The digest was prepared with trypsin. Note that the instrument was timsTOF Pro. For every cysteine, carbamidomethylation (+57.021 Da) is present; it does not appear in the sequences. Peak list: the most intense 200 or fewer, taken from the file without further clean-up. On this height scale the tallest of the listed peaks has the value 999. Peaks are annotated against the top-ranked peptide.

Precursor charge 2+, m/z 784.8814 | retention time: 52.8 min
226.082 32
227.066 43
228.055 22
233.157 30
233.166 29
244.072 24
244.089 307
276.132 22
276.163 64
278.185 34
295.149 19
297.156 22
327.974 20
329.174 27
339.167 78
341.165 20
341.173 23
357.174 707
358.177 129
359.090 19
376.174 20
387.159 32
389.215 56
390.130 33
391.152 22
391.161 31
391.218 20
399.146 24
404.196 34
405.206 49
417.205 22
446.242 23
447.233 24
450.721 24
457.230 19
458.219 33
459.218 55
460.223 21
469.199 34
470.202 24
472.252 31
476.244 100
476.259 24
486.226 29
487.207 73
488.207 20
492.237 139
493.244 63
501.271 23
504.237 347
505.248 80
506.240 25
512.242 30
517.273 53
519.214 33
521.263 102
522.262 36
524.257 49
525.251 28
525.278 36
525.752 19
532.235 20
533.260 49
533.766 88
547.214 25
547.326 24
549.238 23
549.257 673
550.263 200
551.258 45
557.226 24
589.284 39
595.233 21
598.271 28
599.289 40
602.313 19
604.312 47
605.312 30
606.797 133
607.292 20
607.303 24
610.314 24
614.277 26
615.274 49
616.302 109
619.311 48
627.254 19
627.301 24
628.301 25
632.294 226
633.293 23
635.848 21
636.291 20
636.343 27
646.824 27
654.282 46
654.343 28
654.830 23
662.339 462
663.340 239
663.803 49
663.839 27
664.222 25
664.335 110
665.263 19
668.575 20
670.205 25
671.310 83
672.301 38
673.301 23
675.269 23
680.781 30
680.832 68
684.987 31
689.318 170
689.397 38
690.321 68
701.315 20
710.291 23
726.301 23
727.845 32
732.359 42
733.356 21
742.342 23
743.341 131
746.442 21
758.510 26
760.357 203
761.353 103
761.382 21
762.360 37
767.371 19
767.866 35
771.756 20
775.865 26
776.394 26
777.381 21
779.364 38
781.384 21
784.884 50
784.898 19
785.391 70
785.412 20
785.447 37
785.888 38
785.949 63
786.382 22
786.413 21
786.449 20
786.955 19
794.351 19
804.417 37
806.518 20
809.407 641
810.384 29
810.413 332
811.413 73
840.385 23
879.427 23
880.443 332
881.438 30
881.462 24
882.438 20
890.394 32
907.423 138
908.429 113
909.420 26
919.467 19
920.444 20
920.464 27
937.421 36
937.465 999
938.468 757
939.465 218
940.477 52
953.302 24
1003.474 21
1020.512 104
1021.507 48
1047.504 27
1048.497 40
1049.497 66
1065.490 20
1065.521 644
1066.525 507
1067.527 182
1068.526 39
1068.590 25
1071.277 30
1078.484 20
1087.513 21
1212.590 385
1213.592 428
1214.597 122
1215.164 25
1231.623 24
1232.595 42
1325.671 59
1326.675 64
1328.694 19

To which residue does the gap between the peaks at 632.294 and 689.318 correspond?
A residue mass of 57.021, that of glycine (G), matches the observed gap of 57.024.

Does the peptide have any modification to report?
No modification to report.

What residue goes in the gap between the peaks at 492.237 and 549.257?
With a residue mass of 57.021, glycine (G) matches the gap of 57.020.

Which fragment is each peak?
276.163 y2; 405.206 y3; 492.237 y4; 549.257 y5; 662.339 y6; 809.407 y7; 880.443 y8; 937.465 y9; 1065.521 y10; 533.260 y10 2+; 1212.590 y11; 606.797 y11 2+; 1325.671 y12; 244.089 b2; 357.174 b3; 504.237 b4; 632.294 b5; 689.318 b6; 760.357 b7; 907.423 b8; 1020.512 b9; 532.235 y5-NH3; 920.444 y9-NH3; 1047.504 y10-H2O; 1048.497 y10-NH3; 524.257 y10-H2O 2+; 654.830 y12-NH3 2+; 226.082 b2-H2O; 227.066 b2-NH3; 486.226 b4-H2O; 615.274 b5-NH3; 671.310 b6-H2O; 742.342 b7-H2O; 890.394 b8-NH3; 1003.474 b9-NH3; 476.244 a4; 732.359 a7; 879.427 a8; 784.884 precursor 2+; 276.132 int FQ; 389.215 int QLF; 517.273 int QLFQ; 358.177 b3 isotope; 493.244 y4 isotope; 550.263 y5 isotope; 607.303 y11 2+ isotope; 633.293 b5 isotope; 663.340 y6 isotope; 690.321 b6 isotope; 785.391 precursor 2+ isotope; 785.888 precursor 2+ 2nd isotope; 810.413 y7 isotope; 811.413 y7 2nd isotope; 908.429 b8 isotope; 938.468 y9 isotope; 939.465 y9 2nd isotope; 1021.507 b9 isotope; 1066.525 y10 isotope; 1067.527 y10 2nd isotope; 1068.526 y10 3rd isotope; 1213.592 y11 isotope; 1214.597 y11 2nd isotope; 1326.675 y12 isotope

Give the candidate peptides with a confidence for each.
DQLFQGAFLGSETR
Est. probability: 99%
Other possibilities: -